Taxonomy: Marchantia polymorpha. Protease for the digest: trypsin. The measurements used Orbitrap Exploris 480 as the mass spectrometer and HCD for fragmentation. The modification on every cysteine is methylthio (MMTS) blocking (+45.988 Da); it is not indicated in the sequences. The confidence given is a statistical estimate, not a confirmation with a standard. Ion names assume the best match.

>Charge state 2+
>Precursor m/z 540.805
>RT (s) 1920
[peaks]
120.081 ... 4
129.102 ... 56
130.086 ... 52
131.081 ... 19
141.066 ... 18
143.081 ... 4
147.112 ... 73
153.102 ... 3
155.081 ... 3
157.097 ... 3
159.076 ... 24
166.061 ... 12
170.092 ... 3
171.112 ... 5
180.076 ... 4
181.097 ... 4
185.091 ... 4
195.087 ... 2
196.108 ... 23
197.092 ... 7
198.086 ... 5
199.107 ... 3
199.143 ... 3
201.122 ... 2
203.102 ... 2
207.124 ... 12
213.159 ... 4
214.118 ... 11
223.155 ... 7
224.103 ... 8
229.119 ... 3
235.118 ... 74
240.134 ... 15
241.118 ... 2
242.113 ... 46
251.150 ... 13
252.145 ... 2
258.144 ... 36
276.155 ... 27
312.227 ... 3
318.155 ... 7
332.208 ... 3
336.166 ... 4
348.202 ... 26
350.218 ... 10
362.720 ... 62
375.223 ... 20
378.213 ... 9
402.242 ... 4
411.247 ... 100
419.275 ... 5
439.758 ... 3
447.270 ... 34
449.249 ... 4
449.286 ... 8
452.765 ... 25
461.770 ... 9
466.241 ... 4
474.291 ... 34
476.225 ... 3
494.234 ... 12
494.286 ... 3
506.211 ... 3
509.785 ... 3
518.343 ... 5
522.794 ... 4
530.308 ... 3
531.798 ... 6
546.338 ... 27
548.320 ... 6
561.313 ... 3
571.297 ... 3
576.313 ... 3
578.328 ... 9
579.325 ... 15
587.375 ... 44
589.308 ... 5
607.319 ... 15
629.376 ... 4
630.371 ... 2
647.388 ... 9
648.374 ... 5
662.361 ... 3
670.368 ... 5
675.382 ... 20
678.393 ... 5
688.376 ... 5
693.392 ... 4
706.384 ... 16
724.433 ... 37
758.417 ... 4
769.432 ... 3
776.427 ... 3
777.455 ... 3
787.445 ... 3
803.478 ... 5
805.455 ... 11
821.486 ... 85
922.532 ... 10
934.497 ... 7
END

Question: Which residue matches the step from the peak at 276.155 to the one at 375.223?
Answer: The separation is 99.068, consistent with valine (V) at residue mass 99.068.

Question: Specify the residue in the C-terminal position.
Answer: K = lysine.

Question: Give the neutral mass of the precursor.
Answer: 1079.595 Da. Working: subtract the proton mass 1.00728 from the m/z, then multiply by 2.

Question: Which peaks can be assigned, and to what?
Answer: 147.112 y1 +K; 276.155 y2 +E; 375.223 y3 +V; 474.291 y4 +V; 587.375 y5 +I; 724.433 y6 +H; 362.720 y6++; 821.486 y7 +P; 411.247 y7++; 922.532 y8 +T; 461.770 y8++; 159.076 b2 +GT; 494.234 b5 +TPH; 607.319 b6 +I; 706.384 b7 +V; 805.455 b8 +V; 934.497 b9 +E; 129.102 y1-H2O; 130.086 y1-NH3; 258.144 y2-H2O; 803.478 y7-H2O; 402.242 y7-H2O++; 452.765 y8-H2O++; 141.066 b2-H2O; 242.113 b3-H2O; 476.225 b5-H2O; 589.308 b6-H2O; 688.376 b7-H2O; 787.445 b8-H2O; 131.081 a2; 466.241 a5; 579.325 a6; 678.393 a7; 777.455 a8; 531.798 parent-H2O++; 171.112 int(TP-CO); 181.097 int(TP-H2O); 185.091 int(TT-H2O); 199.107 int(TP); 199.143 int(VV); 201.122 int(VE-CO); 203.102 int(TT); 207.124 int(PH-CO); 213.159 int(IV); 223.155 int(HI-CO); 229.119 int(VE); 235.118 int(PH); 251.150 int(HI); 312.227 int(IVV); 318.155 int(TPH-H2O); 336.166 int(TPH); 348.202 int(PHI); 350.218 int(HIV); 447.270 int(PHIV); 449.249 int(TPHI); 449.286 int(HIVV); 546.338 int(PHIVV); 675.382 int(PHIVVE)

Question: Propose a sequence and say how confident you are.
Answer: GTTPHIVVEK (0.99)